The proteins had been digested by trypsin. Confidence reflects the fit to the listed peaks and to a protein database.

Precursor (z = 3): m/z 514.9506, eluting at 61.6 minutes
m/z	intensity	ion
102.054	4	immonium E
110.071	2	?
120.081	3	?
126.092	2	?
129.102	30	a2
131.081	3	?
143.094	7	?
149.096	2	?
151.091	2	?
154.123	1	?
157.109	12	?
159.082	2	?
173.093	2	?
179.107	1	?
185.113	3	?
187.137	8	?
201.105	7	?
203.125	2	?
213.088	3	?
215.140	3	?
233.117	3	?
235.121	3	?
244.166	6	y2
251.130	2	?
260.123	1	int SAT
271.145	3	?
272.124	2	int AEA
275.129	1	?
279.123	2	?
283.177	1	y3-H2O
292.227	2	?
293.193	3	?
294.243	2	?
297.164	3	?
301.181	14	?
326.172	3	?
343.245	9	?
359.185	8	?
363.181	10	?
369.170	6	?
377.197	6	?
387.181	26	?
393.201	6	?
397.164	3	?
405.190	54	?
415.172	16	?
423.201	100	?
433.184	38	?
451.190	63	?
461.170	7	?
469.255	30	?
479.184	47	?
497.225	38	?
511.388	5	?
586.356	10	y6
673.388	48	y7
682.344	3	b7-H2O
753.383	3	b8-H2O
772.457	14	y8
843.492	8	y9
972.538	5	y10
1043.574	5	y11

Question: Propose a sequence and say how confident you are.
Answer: GVETLAEAVSATLGPK
Confidence: 99%
Could also be: none in contention

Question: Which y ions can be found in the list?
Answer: y2, y6, y7, y8, y9, y10 and y11.

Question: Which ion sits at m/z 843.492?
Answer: At m/z 843.492 the ion is y9, which denotes the last 9 residues (AVSATLGPK), charge 1+.

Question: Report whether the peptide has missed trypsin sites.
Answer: None.